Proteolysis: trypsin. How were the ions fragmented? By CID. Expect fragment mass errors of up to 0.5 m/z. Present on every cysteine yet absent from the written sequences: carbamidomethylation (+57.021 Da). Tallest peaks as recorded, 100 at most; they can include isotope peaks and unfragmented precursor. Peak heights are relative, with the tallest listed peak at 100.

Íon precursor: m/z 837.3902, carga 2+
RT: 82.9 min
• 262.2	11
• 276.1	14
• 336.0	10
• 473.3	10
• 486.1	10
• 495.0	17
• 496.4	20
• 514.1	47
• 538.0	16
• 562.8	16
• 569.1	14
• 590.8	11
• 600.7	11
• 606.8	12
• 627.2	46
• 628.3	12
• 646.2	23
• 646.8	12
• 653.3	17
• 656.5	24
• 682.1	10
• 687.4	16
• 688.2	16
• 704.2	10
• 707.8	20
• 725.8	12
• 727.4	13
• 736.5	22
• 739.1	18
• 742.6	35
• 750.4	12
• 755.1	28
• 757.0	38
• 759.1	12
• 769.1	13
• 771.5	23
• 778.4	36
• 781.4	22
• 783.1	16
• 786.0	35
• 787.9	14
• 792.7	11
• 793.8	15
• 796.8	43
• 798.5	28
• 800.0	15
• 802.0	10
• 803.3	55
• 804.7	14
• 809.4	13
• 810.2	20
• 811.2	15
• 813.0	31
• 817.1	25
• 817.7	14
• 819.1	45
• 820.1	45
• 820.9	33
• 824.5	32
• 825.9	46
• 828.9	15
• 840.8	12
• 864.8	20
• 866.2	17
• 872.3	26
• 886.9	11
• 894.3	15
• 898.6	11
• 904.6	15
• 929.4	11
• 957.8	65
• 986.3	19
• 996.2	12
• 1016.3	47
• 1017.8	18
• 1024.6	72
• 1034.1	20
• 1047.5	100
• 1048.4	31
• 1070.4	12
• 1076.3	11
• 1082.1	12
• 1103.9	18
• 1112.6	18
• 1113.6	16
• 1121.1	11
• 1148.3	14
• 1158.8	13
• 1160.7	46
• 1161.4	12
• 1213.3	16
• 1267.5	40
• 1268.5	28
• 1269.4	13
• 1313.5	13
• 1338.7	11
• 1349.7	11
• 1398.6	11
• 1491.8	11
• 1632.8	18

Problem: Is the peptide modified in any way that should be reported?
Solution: Yes, it is modified: cyclisation to pyroglutamate on the N-terminus.

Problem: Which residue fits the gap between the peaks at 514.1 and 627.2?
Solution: A gap of 113.1 fits leucine or isoleucine (L/I), residue mass 113.1.

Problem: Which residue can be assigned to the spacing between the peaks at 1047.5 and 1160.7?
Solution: Subtraction gives 113.2, which matches the residue mass of leucine or isoleucine (L/I) (113.1).

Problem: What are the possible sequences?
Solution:
  [-17.0265]-QLSAMLDEDPALMEK (very strong, 99%)

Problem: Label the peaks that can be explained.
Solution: y9 at 1047.5, y7 at 803.3, b5 at 514.1, b6 at 627.2, y10 at 1160.7, b12 at 1267.5, y9 iso1 at 1048.4, b12 iso1 at 1268.5, b9 at 986.3, y6 at 688.2, y2 at 276.1, b6 iso1 at 628.3, b13 at 1398.6